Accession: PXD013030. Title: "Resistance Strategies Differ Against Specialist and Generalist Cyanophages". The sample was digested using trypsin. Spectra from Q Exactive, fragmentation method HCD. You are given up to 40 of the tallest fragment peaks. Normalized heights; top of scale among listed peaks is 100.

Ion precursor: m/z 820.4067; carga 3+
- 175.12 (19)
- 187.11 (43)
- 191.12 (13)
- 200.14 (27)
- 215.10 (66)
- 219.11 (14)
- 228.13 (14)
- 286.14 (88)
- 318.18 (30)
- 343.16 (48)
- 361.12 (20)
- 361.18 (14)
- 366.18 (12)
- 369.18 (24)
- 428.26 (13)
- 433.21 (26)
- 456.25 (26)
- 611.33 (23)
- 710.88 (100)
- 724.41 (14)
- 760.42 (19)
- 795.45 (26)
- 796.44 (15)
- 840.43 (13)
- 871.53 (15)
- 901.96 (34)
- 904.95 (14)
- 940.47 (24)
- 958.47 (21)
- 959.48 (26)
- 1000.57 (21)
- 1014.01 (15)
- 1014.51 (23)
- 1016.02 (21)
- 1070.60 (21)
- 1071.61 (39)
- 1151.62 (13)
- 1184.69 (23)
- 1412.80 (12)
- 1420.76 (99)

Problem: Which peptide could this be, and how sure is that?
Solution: DVAFFAEC(cam)VPTAENIALHIADR, secure, 99%

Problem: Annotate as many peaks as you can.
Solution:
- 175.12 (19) y1+
- 187.11 (43) a2+
- 191.12 (13) AF-CO internal
- 200.14 (27) NI-CO internal
- 215.10 (66) b2+
- 219.11 (14) AF internal
- 228.13 (14) NI internal
- 286.14 (88) b3+
- 318.18 (30) VAF internal
- 343.16 (48) ?
- 361.12 (20) AEC(cam) internal
- 361.18 (14) y3+
- 366.18 (12) AFF internal
- 369.18 (24) ?
- 428.26 (13) ?
- 433.21 (26) b4+
- 456.25 (26) ?
- 611.33 (23) y5+
- 710.88 (100) y13++
- 724.41 (14) y6+
- 760.42 (19) y14++
- 795.45 (26) y7+
- 796.44 (15) ?
- 840.43 (13) y15++
- 871.53 (15) ?
- 901.96 (34) ?
- 904.95 (14) y16++
- 940.47 (24) y17++
- 958.47 (21) ?
- 959.48 (26) ?
- 1000.57 (21) ?
- 1014.01 (15) y18++
- 1014.51 (23) y18++ M+1
- 1016.02 (21) ?
- 1070.60 (21) ?
- 1071.61 (39) ?
- 1151.62 (13) y10+
- 1184.69 (23) ?
- 1412.80 (12) ?
- 1420.76 (99) y13+

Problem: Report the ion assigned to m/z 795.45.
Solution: Ion: y7+. m/z: 795.45. Corresponds to the last 7 residues (ALHIADR), charge 1+.

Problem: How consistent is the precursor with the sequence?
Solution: The calculated m/z comes out at 820.4056, for an error of +1.3 ppm.

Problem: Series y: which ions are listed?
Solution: y1, y3, y5, y6, y7, y10, y13, y14, y15, y16, y17 and y18.

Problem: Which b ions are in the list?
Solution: b2, b3 and b4.